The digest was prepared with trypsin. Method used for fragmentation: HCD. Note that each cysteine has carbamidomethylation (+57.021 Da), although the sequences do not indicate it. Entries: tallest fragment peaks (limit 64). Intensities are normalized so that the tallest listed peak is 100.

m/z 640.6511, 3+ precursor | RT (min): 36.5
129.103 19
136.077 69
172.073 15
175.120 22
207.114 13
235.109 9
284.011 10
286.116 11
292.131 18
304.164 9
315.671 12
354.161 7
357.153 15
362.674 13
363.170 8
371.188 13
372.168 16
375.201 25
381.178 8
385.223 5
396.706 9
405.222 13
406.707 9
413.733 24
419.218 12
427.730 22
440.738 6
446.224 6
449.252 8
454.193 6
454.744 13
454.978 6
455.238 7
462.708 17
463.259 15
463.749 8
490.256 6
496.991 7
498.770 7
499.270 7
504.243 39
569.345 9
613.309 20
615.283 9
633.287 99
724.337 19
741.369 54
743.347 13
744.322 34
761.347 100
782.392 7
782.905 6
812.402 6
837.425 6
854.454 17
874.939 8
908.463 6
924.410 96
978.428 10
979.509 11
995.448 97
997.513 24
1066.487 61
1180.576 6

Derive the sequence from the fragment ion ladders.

Charge 3+ and m/z 640.6511 put the neutral mass of the precursor at 1918.931 Da.

The y series is read from the C-terminus and starts from water plus a proton (19.018):
y1 175.120: +156.102 = R
y2 304.164: +129.044 = E
y3 375.201: +71.037 = A
y4 504.243: +129.042 = E
y5 633.287: +129.044 = E
y6 761.347: +128.060 = Q
y7 924.410: +163.063 = Y
y8 995.448: +71.038 = A
y9 1066.487: +71.039 = A
Step from the last y ion to MH+: 853.45 = a gap, not read here

b-ion ladder, read starting at the N-terminus, from a single proton (1.007):
b? 357.153: +356.146 = a gap, not read here
b? 613.309: +256.156 = maybe K + Q; order not shown
b? 741.369: +128.060 = Q
b? 854.454: +113.085 = L/I

So far the sequence reads [356.146][256.156]QLAAYQEEAER, with masses in place of the unread parts. L is written for L/I.

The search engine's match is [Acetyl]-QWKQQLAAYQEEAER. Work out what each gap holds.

[Acetyl]-QW weighs 356.148, for the gap of 356.146.
KQ weighs 256.154, for the gap of 256.156.
Its calculated mass is 1918.917 Da, and the precursor gives 1918.931.

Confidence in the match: 99%
Annotation: {"761.347": "y6", "633.287": "y5", "995.448": "y8", "924.410": "y7", "136.077": "imm Y", "1066.487": "y9", "741.369": "b5", "504.243": "y4", "744.322": "y6-NH3", "375.201": "y3", "175.120": "y1", "427.730": "b6(2+)", "613.309": "b4", "724.337": "b5-NH3", "292.131": "int YQ", "854.454": "b6", "462.708": "y7(2+)", "372.168": "y6-H2O(2+)", "357.153": "b2", "207.114": "int AY-CO", "454.744": "b7-NH3(2+)", "371.188": "b5(2+)", "362.674": "b5-NH3(2+)", "419.218": "b6-NH3(2+)", "979.509": "b8-NH3", "978.428": "y8-NH3", "615.283": "y5-H2O", "304.164": "y2", "235.109": "int AY", "381.178": "y6(2+)", "363.170": "int AYQ", "499.270": "b8(2+) 13C", "782.392": "y13(2+)", "498.770": "b8(2+)", "490.256": "b8-NH3(2+)", "454.193": "y7-NH3(2+)", "837.425": "b6-NH3", "908.463": "b7-NH3", "385.223": "int KQQ"}